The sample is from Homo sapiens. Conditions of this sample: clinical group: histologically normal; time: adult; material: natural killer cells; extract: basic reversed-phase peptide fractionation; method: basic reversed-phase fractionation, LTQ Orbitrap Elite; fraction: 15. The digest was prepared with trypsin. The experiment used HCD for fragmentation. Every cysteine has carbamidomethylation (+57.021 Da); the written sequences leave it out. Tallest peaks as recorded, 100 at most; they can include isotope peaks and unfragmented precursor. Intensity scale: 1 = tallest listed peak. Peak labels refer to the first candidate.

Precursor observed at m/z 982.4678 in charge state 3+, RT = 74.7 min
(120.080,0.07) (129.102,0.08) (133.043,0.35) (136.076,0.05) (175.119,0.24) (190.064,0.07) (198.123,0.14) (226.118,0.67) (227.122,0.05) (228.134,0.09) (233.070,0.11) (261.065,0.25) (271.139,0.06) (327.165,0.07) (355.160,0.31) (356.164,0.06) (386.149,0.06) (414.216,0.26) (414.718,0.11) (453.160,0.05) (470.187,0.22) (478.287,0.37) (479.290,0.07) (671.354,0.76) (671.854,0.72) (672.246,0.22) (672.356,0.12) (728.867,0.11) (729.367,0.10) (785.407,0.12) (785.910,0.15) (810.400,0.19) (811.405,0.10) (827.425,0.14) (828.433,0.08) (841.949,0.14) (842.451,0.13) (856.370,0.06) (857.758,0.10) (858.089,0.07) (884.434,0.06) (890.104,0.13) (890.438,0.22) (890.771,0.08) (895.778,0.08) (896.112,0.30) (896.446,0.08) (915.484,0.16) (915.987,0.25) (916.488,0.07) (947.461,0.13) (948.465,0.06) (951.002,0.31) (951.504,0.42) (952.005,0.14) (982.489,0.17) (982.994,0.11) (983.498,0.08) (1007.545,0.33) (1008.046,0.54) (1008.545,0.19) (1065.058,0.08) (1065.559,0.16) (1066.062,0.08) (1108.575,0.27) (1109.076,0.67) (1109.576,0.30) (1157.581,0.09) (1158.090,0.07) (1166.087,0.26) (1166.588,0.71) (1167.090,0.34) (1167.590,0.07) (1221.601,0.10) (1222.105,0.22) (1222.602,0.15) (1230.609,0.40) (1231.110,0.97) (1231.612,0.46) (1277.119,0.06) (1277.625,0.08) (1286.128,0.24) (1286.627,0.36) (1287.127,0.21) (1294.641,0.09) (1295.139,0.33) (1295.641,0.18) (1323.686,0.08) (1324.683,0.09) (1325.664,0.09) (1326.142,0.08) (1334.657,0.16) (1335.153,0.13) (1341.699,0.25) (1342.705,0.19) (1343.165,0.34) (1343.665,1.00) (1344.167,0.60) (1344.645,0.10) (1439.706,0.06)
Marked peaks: 175.119 y1, 478.287 y3, 827.425 y6, 414.216 y6^2, 1341.699 y12, 671.354 y12^2, 728.867 y13^2, 785.407 y14^2, 841.949 y15^2, 915.484 y16^2, 951.002 y17^2, 1007.545 y18^2, 1065.058 y19^2, 1108.575 y20^2, 1166.087 y21^2, 1230.609 y22^2, 1294.641 y23^2, 1343.165 y24^2, 895.778 y24^3, 261.065 b2, 810.400 y6-NH3, 1323.686 y12-H2O, 1324.683 y12-NH3, 1439.706 y13-NH3, 1157.581 y21-NH3^2, 1221.601 y22-H2O^2, 1222.105 y22-NH3^2, 1286.128 y23-NH3^2, 1334.657 y24-NH3^2, 233.070 a2, 198.123 int PQ-CO, 226.118 int PQ, 355.160 int PQE, 386.149 int CPQ, 470.187 int PQED, 672.246 int PQEDSD, 120.080 imm F, 133.043 imm C(cam), 227.122 int PQ M+1, 356.164 int PQE M+1, 414.718 y6^2 M+1, 479.290 y3 M+1, 671.854 y12^2 M+1, 672.356 y12^2 M+2, 729.367 y13^2 M+1, 785.910 y14^2 M+1, 811.405 y6-NH3 M+1, 828.433 y6 M+1, 842.451 y15^2 M+1, 915.987 y16^2 M+1, 916.488 y16^2 M+2, 951.504 y17^2 M+1, 952.005 y17^2 M+2, 1008.046 y18^2 M+1, 1008.545 y18^2 M+2, 1065.559 y19^2 M+1, 1066.062 y19^2 M+2, 1109.076 y20^2 M+1, 1109.576 y20^2 M+2, 1158.090 y21-NH3^2 M+1, 1166.588 y21^2 M+1, 1167.090 y21^2 M+2, 1167.590 y21^2 M+3, 1222.602 y22-NH3^2 M+1, 1231.110 y22^2 M+1, 1231.612 y22^2 M+2, 1286.627 y23-NH3^2 M+1, 1287.127 y23-NH3^2 M+2, 1335.153 y24-NH3^2 M+1, 1342.705 y12 M+1, 1343.665 y24^2 M+1, 1344.167 y24^2 M+2
Potential peptides:
#1 [Carbamyl]-GCPQEDSDIAFLIDGSGSIIPHDFRR: 0.99
Molecular formula: C126H193N37O43S
Theoretical neutral mass: 2944.3774 Da
Error: +1.4 ppm
Matched intensity: 85%
From protein: Integrin alpha-M (ITGAM, P11215)
Protein positions: 143-168
Organism: Homo sapiens